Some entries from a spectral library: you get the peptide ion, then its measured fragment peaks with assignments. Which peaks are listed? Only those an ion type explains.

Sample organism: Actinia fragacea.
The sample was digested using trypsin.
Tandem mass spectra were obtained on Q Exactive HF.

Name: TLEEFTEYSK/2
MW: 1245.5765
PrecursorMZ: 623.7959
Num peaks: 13
120.0805 120 imm F
129.1019 124 y1-H2O
136.0752 197 imm Y
147.1122 116 y1
187.1434 999 a2
215.1383 284 b2
397.2066 127 y3
526.2483 71 y4
627.2944 94 y5
774.3652 116 y6
903.4041 128 y7
1014.4374 75 y8-H2O
1032.4485 351 y8
Chance of being right: 0.99